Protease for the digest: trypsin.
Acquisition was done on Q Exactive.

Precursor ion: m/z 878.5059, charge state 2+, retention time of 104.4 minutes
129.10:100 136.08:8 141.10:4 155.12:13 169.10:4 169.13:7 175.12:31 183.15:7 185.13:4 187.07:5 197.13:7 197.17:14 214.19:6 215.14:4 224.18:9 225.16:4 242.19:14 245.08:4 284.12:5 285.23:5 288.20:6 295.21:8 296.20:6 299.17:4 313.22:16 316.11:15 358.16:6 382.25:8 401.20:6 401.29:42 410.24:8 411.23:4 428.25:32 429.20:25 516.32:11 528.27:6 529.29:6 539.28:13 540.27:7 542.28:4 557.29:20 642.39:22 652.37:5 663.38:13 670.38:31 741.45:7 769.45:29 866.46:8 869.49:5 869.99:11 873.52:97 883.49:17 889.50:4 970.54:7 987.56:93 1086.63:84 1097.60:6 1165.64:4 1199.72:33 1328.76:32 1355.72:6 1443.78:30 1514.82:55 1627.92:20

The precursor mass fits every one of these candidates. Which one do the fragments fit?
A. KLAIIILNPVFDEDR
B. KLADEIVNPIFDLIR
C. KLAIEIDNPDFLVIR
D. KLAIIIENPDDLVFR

Answer: B, KLADEIVNPIFDLIR. Matched b and y ions per candidate: 6 for A, 21 for B, 7 for C and 6 for D.

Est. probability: 0.99
Matched peaks: 175.12 is y1, 185.13 is LA internal, 187.07 is AD internal, 214.19 is a2, 224.18 is b2-H2O, 225.16 is b2-NH3, 242.19 is b2, 245.08 is DE internal, 285.23 is a3, 288.20 is y2, 295.21 is b3-H2O, 296.20 is b3-NH3, 313.22 is b3, 316.11 is ADE internal, 358.16 is DEI internal, 401.29 is y3, 410.24 is b4-H2O, 411.23 is b4-NH3, 428.25 is b4, 429.20 is LADE internal, 516.32 is y4, 539.28 is b5-H2O, 540.27 is b5-NH3, 557.29 is b5, 642.39 is a6, 652.37 is b6-H2O, 663.38 is y5, 670.38 is b6, 741.45 is a7, 769.45 is b7, 866.46 is b8-NH3, 869.49 is prec-H2O^2, 869.99 is prec-NH3^2, 873.52 is y7, 883.49 is b8, 970.54 is y8-NH3, 987.56 is y8, 1086.63 is y9, 1199.72 is y10, 1328.76 is y11, 1355.72 is b12, 1443.78 is y12, 1514.82 is y13, 1627.92 is y14